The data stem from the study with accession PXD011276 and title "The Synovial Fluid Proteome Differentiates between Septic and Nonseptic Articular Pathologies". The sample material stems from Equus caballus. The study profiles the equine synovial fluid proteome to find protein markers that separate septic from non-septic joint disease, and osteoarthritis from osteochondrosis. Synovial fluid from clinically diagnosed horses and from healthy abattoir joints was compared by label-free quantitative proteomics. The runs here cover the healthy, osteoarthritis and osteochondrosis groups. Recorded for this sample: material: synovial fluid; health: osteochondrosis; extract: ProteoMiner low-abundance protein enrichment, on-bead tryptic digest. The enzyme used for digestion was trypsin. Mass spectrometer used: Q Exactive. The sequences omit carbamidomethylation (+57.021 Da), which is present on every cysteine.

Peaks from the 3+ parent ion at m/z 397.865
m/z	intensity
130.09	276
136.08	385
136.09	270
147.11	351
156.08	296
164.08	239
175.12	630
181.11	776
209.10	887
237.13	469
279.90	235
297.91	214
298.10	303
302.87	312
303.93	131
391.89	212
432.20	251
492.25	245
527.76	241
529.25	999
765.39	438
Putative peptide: HAGGSPRPPCR, probability 99%
Mods: only the fixed ones
Elemental formula: C48H78N20O14S
Share of listed intensity explained: 55%
From protein: Angiogenin (ANG, Q5VI84)
Observed mass: 1190.573 Da
Order not fixed by the main ion series: G3-R7, P9-C10
Explained peaks: [(529.25, "y4"), (209.10, "b2"), (181.11, "a2"), (175.12, "y1"), (765.39, "y6-NH3"), (432.20, "y3"), (492.25, "y9++"), (527.76, "y10++")]